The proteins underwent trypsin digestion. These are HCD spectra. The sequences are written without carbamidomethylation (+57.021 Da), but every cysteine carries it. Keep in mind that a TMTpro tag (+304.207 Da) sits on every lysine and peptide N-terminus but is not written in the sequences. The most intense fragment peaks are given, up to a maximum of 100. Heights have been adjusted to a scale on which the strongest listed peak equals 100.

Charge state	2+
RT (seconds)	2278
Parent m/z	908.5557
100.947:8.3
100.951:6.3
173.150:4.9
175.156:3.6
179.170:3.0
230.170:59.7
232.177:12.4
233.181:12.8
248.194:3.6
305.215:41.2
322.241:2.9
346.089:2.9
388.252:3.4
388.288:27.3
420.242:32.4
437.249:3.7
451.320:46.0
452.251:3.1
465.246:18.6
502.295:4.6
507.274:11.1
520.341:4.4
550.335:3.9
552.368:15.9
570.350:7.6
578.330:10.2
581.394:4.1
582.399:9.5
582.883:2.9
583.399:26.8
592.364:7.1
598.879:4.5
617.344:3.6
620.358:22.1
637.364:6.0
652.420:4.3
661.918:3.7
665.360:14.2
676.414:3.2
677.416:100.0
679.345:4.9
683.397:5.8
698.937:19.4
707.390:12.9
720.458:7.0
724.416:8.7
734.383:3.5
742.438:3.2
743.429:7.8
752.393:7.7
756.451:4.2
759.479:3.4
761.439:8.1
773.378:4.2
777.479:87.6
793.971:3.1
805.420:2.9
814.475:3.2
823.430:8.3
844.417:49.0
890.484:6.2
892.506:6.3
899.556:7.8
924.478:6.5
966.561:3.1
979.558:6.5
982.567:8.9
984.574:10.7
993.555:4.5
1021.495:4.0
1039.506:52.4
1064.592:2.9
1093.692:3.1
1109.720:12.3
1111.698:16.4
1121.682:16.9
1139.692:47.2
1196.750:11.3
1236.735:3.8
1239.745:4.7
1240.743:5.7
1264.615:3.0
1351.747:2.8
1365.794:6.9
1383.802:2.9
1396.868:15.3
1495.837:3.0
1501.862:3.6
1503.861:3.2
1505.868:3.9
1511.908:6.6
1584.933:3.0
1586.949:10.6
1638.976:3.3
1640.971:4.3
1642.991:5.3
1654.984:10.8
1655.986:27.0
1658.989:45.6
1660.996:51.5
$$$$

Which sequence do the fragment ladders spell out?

The neutral mass calculated from the precursor m/z 908.5557 and charge 2+ is 1815.097 Da.

y series from the C-terminal end, starting value H2O + H+ (19.018):
y1 451.320: +432.302 = K(+304.21)
y3 677.416: +226.096 = a gap (could be E + P, in either order)
y4 1109.720: +432.304 = K(+304.21)
y5 1196.750: +87.030 = S
y7 1396.868: +200.118 = a gap (could be L/I + S, or T + V, in either order)
Going from the last y ion to the whole peptide (MH+): 419.24 = D with the terminal +304.21

Here is the b series, read from the N-terminus and starting from a proton (1.007):
b1 420.242: +419.235 = D with the terminal +304.21
b2 507.274: +87.032 = S
b3 620.358: +113.084 = L/I
b4 707.390: +87.032 = S
b5 1139.692: +432.302 = K(+304.21)
b6 1236.735: +97.043 = P
b7 1365.794: +129.059 = E
Subtracting water and the last b ion from MH+: 432.30 = K(+304.21)

The matching sequence is DSLSKPEK, which has a calculated mass of 1815.092 Da. Note that the steps do not separate L from I.

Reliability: confident
Matched peaks:
305.215 → whole tag
420.242 → b_1
451.320 → y_1
507.274 → b_2
570.350 → b_5^2
592.364 → a_3
598.879 → y_5^2
620.358 → b_3
677.416 → y_3
683.397 → b_7^2
698.937 → y_7^2
707.390 → b_4
720.458 → int. SLSK
899.556 → prec-H2O^2
1109.720 → y_4
1111.698 → a_5
1121.682 → b_5-H2O
1139.692 → b_5
1196.750 → y_5
1236.735 → b_6
1365.794 → b_7
1396.868 → y_7
Another precursor seems to contribute: CLSSATDPQTK [z=2] - y_2 552.368, b_2 578.330, b_3 665.360, b_4 752.393, y_4 777.479, b_5 823.430, y_5 892.506, b_6 924.478, y_6 993.555, b_7 1039.506, y_7 1064.592, b_9 1264.615, y_10 1351.747